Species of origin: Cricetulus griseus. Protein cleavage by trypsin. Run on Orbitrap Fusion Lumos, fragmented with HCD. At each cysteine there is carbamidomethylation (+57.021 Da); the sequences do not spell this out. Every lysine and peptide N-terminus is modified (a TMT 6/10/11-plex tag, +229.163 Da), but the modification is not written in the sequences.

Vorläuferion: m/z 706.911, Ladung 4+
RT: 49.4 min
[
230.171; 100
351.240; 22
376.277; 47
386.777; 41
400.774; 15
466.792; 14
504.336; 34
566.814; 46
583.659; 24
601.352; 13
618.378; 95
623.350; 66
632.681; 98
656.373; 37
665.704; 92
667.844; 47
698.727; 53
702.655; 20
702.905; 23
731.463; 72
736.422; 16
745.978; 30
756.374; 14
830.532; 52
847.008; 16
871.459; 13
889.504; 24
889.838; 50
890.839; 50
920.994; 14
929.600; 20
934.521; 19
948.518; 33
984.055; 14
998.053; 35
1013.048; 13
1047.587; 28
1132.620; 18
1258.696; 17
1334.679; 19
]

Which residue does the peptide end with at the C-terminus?
That is lysine (K).

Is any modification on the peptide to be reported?
None.

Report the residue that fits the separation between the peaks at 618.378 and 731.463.
The gap amounts to 113.085; the matching residue is leucine or isoleucine (L/I) at residue mass 113.084.

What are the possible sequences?
KNVCGDSDKGFVVINQK
How sure: secure, 99%

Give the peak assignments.
| m/z | ion |
|---|---|
| 230.171 | cleaved tag |
| 632.681 | b(11)^3 |
| 618.378 | y(3) |
| 665.704 | b(12)^3 |
| 731.463 | y(4) |
| 698.727 | b(13)^3 |
| 830.532 | y(5) |
| 667.844 | b(8)^2 |
| 376.277 | y(1) |
| 566.814 | b(6)^2 |
| 998.053 | b(12)^2 |
| 504.336 | y(2) |
| 948.518 | b(11)^2 |
| 745.978 | y(9)^2 |
| 1047.587 | b(13)^2 |
| 583.659 | b(10)^3 |
| 702.905 | precursor-NH3^4+i |
| 351.240 | b(2)^2 |
| 702.655 | precursor-NH3^4 |
| 929.600 | y(6) |
| 1334.679 | b(8) |
| 1132.620 | b(6) |
| 847.008 | y(11)^2 |
| 736.422 | b(14)^3 |
| 400.774 | b(3)^2 |
| 1013.048 | y(14)^2 |
| 601.352 | y(3)-NH3 |

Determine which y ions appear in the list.
y1, y2, y3, y4, y5, y6, y9, y11 and y14.

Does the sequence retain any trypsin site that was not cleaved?
Number missed: 2, directly after K1 and K9.

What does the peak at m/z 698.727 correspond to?
m/z 698.727 represents b(13)^3, namely the first 13 residues (KNVCGDSDKGFVV), charge 3+.

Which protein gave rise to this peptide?
T-complex protein 1 subunit zeta (Cct6a, G3I2M1), residues 279 to 295 (other genes whose proteins hold it: 1).